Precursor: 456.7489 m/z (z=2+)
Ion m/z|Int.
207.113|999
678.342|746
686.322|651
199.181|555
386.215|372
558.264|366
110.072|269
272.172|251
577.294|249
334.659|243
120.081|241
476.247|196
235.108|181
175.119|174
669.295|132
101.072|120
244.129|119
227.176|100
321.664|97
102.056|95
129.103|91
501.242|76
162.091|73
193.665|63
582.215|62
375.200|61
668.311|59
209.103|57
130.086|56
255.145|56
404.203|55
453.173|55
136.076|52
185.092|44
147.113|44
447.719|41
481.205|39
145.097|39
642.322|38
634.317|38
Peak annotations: y1 +R 175.119 | y2 +P 272.172 | y3 +N 386.215 | y4 +N(+0.98) 501.242 | y5 +G 558.264 | y6 +Q 686.322 | b2 +LI 227.176 | y2-17 255.145 | y6-17 669.295 | a2 199.181 | imm Q 101.072
Top candidate: LIQGN(+0.98)NPR
ID confidence: fairly high, 90%
Lower-ranked matches: LIQGNN(+0.98)PR (very low, 10%)
Modifications: deamidation on N5; Chemical formula: C38H65N13O13; Bond coverage: 6 of 7; Protein match: Guanylate-binding protein 6 (GBP6, Q6ZN66); Protein positions: 206-213; Species: Homo sapiens; Neutral mass: 911.483 Da

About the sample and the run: Sample origin: Homo sapiens. Recorded for this sample: material: saliva; clinical group: healthy; fraction: 3. The digesting enzyme was trypsin. The experiment used HCD for fragmentation.